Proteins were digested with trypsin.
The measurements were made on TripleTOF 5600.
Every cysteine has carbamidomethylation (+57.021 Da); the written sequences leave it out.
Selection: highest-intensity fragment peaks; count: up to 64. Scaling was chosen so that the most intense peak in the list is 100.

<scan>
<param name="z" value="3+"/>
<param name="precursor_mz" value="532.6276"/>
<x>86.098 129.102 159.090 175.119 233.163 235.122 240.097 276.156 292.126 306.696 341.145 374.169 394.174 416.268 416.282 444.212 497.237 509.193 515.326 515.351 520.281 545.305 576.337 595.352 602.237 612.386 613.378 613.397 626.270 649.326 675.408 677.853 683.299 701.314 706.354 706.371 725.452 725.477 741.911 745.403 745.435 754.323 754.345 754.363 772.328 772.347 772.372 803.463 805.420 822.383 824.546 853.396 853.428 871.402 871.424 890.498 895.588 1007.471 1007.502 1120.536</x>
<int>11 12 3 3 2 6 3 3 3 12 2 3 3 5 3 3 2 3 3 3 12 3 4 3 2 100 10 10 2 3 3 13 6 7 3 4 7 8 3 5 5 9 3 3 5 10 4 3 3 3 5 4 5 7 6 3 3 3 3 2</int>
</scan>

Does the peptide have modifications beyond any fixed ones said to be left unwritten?
Nope.

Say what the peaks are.
175.119 is y1 +R | 416.268 is y3 +LQ | 515.326 is y4 +V | 612.386 is y5 +P | 306.696 is y5²⁺ | 725.477 is y6 +I | 824.546 is y7 +V | 895.588 is y8 +A | 602.237 is b6 | 701.314 is b7 +V | 772.347 is b8 +A | 871.424 is b9 +V | 595.352 is y5-NH3 | 240.097 is b2-H2O | 341.145 is b3-H2O | 683.299 is b7-H2O | 754.345 is b8-H2O | 853.396 is b9-H2O | 86.098 is L/I immonium

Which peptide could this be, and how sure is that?
EQTADGVAVIPVLQR - 99%

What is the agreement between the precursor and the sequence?
m/z calculated: 532.6299. Resulting error: -4.3 ppm.

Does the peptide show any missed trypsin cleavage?
The peptide contains none.

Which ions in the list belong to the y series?
y1, y3, y4, y5, y6, y7 and y8.